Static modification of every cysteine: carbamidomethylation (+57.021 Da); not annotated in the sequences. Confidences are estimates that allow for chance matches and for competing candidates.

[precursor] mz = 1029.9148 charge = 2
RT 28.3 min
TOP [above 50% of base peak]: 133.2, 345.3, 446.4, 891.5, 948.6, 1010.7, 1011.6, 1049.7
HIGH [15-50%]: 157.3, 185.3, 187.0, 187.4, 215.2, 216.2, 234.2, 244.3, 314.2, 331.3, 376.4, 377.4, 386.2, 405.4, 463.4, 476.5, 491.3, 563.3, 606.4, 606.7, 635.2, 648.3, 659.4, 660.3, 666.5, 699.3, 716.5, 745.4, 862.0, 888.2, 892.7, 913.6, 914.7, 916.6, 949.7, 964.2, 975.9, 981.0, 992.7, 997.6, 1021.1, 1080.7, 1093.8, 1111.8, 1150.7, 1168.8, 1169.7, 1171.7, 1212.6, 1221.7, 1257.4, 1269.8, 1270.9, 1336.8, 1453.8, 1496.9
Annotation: 476.5: y4 | 563.3: y5 +S | 891.5: y8 +PAC | 948.6: y9 +G | 1049.7: y10 +T | 1212.6: y11 +Y | 1269.8: y12 +G | 1453.8: y14 +PS | 185.3: b2 +AI | 345.3: b3 +C | 446.4: b4 +T | 606.4: b5 +C | 1010.7: b9 | 1111.8: b10 +T | 1168.8: b11 +G | 1336.8: b13 +PA | 1496.9: b14 +C | 215.2: y2-H2O | 992.7: b9-H2O | 1150.7: b11-H2O | 157.3: a2 | 1021.1: p-H2O++ | 892.7: y8 13C | 949.7: y9 13C | 1011.6: b9 13C | 1169.7: b11 13C | 1270.9: y12 13C
What it could be: {"AICTCPSGYTGPACSQDVD": 0.99}
Chemical formula: C82H127N23O33S3 | Theoretical neutral mass: 2057.8129 Da | Precursor mass error: +1.1 ppm | Cleavages seen: 12 of 18 | Measured neutral mass: 2057.815 Da

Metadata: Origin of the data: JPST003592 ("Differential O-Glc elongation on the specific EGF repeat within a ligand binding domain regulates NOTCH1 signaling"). The study's record names Homo sapiens and Mus musculus. The sample was digested using trypsin. Data were collected with HCD fragmentation on Orbitrap Fusion. Low-resolution MS/MS; allow 0.5 m/z on fragment masses.